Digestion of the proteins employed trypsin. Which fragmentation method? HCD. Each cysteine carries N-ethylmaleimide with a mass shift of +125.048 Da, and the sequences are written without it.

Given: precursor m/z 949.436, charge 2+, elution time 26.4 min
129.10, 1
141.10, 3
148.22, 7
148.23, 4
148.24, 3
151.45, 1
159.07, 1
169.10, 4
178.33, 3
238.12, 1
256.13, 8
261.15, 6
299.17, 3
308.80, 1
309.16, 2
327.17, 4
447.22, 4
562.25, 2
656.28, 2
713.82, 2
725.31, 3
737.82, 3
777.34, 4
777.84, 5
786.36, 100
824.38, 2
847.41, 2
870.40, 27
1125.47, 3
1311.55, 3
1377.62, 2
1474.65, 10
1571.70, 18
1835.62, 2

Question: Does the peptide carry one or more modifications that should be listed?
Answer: No, none to report.

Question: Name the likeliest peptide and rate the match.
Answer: SAPAPPGSTNGHVYDADNK
Probability: 99%
Not ruled out: n/a

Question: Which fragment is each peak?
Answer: 786.36 = y15²⁺, 870.40 = y17²⁺, 1571.70 = y15, 1474.65 = y14, 256.13 = b3, 261.15 = y2, 777.84 = y15-NH3²⁺, 169.10 = int. AP, 777.34 = y15-H2O²⁺, 327.17 = b4, 447.22 = y4, 737.82 = y14²⁺, 299.17 = a4, 725.31 = y6, 141.10 = int. AP-CO, 824.38 = y7, 309.16 = b4-H2O, 1377.62 = y13, 562.25 = y5, 238.12 = b3-H2O, 159.07 = b2